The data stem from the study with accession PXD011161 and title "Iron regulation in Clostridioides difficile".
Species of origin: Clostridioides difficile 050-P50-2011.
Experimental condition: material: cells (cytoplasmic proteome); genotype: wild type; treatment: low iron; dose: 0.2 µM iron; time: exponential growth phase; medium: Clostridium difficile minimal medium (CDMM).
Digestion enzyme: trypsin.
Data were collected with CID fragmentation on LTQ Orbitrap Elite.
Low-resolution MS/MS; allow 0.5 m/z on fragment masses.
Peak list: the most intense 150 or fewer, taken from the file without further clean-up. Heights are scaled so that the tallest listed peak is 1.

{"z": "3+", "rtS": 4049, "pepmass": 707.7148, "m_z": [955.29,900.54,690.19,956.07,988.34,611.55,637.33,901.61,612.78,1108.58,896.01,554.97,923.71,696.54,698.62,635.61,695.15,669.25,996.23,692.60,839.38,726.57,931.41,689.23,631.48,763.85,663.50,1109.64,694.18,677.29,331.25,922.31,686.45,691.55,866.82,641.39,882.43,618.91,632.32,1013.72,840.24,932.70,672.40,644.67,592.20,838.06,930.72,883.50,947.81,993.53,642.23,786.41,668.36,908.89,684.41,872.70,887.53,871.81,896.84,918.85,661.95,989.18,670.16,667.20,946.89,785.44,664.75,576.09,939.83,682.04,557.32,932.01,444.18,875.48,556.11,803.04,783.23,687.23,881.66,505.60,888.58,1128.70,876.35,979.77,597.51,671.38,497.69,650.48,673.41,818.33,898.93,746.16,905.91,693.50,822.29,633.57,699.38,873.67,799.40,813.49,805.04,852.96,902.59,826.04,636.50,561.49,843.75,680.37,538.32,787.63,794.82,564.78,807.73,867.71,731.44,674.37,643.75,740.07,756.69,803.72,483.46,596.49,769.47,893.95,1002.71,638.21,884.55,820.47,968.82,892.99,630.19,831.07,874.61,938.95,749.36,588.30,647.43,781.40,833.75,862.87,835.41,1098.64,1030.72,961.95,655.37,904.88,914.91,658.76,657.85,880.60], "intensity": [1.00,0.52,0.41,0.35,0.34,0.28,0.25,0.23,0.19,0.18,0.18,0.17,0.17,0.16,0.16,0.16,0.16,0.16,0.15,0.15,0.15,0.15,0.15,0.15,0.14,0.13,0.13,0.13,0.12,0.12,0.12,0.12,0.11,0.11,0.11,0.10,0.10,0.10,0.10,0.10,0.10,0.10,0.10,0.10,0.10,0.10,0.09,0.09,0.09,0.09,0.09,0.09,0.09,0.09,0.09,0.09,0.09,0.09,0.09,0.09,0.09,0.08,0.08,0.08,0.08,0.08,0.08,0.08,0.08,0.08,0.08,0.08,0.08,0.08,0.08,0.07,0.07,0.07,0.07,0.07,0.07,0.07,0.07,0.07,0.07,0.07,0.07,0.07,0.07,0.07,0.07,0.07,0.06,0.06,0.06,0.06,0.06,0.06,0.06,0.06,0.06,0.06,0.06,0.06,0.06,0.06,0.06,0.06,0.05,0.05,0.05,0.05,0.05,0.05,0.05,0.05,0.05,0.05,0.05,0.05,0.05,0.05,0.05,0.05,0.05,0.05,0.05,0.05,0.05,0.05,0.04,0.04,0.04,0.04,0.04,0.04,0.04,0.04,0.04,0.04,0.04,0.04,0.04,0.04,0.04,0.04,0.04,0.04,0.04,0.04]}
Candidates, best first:
  LVFSAM(+15.99)KEADIDNNILALK, 0.99
Elemental formula: C94H157N23O30S
Calculated mass: 2120.1187 Da
Mass error: +1.8 ppm
Share of listed intensity explained: 27%
Backbone bonds with an ion: 11 of 18
Order taken from the database: L1-V2, F3-S4, A5-A9
Ion assignments:
mz,ion
331.25,y3
554.97,b10²⁺
557.32,y5
611.55,b11²⁺
785.44,y7
838.06,y15²⁺
839.38,b15²⁺
896.01,b16²⁺
900.54,y8
901.61,y8 iso1
931.41,b17²⁺
955.29,y17²⁺
988.34,b18²⁺
993.53,b9
1013.72,y9
1108.58,b10
1109.64,b10 iso1
1128.70,y10